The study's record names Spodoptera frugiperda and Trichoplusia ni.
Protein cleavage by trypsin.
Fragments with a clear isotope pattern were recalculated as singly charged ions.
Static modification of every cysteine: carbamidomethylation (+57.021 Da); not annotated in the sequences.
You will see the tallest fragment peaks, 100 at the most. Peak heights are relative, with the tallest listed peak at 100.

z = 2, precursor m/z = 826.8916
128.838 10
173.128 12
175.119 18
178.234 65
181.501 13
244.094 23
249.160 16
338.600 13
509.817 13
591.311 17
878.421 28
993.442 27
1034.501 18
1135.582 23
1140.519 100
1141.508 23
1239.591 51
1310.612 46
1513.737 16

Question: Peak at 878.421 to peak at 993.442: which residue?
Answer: Here the gap is 115.021, a match for aspartate (D) with its residue mass of 115.027.

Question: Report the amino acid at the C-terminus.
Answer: Residue: arginine (R).

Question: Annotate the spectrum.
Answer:
- 175.119: y1
- 244.094: b3
- 591.311: y5
- 878.421: y8
- 993.442: y9
- 1140.519: y10
- 1239.591: y11
- 1310.612: y12

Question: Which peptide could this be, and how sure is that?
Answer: GGEVAVFDATN[Deamidated]STLDR
Match confidence: probable

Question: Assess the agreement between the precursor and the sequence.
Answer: Calc. m/z 826.8917, error -0.2 ppm.